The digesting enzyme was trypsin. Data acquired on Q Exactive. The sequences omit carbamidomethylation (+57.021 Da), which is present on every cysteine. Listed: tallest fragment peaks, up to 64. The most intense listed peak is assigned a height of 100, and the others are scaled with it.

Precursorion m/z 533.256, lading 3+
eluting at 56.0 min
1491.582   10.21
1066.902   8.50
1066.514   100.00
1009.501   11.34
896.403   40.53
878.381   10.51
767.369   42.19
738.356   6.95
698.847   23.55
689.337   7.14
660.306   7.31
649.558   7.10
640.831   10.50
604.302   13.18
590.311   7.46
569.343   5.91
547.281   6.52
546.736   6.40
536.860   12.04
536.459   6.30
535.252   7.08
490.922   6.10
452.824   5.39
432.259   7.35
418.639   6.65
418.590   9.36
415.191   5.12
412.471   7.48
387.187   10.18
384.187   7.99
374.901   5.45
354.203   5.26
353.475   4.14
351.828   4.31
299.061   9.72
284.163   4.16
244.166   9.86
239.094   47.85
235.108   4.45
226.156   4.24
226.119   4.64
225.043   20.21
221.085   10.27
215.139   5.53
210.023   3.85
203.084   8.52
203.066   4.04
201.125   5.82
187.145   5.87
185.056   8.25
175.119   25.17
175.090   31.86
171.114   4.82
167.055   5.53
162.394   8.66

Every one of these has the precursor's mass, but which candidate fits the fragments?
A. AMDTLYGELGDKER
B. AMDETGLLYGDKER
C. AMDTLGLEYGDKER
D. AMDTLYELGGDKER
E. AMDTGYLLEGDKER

C, peptide AMDTLGLEYGDKER. Matched b and y ions by option: 8 for A, 8 for B, 12 for C, 8 for D and 7 for E.

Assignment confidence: near certain
Annotation: 1066.51: y9, 767.37: y6, 896.40: y7, 175.09: a2, 175.12: y1, 604.30: y5, 1009.50: y8, 640.83: y11^2, 387.19: internal-DTLG, 203.08: b2, 384.19: y6^2, 590.31: y10^2, 432.26: y3, 689.34: y12-H2O^2, 547.28: y4, 187.15: internal-TL-CO, 215.14: internal-TL, 171.11: internal-LG